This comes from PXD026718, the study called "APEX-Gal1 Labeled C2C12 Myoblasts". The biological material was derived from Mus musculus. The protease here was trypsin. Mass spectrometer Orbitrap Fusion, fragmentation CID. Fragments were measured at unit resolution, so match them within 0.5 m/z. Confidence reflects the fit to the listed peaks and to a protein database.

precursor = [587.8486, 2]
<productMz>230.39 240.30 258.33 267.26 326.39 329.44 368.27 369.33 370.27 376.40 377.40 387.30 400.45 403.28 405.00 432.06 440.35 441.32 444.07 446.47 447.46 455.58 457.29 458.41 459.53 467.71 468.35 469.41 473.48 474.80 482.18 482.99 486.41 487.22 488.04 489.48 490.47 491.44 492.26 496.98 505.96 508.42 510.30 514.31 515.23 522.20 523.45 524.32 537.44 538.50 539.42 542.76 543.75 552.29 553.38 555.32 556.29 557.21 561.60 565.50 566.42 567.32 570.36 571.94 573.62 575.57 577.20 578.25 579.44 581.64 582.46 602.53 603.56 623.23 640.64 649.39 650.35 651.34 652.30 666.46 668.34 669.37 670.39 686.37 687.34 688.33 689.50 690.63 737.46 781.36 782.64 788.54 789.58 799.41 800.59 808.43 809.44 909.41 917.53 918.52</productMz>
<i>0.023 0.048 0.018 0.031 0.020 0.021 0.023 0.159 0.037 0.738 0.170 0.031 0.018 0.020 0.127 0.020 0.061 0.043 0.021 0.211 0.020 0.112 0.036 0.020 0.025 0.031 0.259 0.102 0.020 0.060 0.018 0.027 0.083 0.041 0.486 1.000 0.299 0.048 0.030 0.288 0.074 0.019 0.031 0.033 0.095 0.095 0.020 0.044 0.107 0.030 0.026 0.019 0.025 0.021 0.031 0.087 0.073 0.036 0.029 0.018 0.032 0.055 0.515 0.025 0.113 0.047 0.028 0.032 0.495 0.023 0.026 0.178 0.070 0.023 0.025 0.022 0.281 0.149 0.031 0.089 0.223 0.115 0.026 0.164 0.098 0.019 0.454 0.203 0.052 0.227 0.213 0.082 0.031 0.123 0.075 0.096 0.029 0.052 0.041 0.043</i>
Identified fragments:
y2	489.48
y1	376.40
y4	689.50
y2 13C	490.47
b4-H2O	468.35
b6-H2O	668.34
y4 13C	690.63
y3	602.53
y1 13C	377.40
b6	686.37
b7	799.41
b4-H2O 13C	469.41
b5-H2O	555.32
b4	486.41
y5	788.54
b7 13C	800.59
y3 13C	603.56
b3	387.30
y5 13C	789.58
Call: EQEVSILK[TMT6plex] - 0.99
Chemical formula: C49[13C]4H92N11[15N]O17
Calculated monoisotopic mass: 1173.6808 Da
Mass error: +1.6 ppm
Share of listed intensity explained: 42%
Protein: Myosin-9 (Myh9, Q8VDD5)
Residues whose order the peaks leave open: E1-E3